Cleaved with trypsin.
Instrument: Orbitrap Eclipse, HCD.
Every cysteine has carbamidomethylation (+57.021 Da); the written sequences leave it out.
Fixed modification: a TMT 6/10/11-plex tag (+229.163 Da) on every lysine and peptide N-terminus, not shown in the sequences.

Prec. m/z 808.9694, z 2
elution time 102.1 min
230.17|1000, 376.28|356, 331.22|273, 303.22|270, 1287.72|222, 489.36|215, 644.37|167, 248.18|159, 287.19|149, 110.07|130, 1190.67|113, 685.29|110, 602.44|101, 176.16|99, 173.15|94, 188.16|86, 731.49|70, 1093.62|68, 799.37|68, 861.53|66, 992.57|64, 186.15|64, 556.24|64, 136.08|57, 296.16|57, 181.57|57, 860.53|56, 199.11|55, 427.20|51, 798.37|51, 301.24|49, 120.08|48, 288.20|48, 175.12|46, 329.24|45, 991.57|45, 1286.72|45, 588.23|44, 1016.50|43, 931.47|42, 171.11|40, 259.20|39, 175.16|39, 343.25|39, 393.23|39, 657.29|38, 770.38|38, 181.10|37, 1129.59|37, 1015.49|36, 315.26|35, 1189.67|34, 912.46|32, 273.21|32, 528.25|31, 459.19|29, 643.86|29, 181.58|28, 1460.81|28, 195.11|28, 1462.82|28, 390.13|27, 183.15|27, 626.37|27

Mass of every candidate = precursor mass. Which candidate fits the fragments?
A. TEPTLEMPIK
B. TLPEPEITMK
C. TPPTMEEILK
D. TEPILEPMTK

Result: C, TPPTMEEILK.

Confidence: 99%
Matched peaks:
230.17 → intact tag
296.16 → int. PPT
303.22 → a1
331.22 → b1
376.28 → y1
390.13 → int. MEE
427.20 → int. PPTM
459.19 → int. PTME
489.36 → y2
556.24 → int. PPTME
588.23 → int. PTMEE
602.44 → y3
626.37 → b4
643.86 → y9++
685.29 → int. PPTMEE
731.49 → y4
860.53 → y5
991.57 → y6
1015.49 → b7
1016.50 → b7 M+1
1189.67 → y8
1286.72 → y9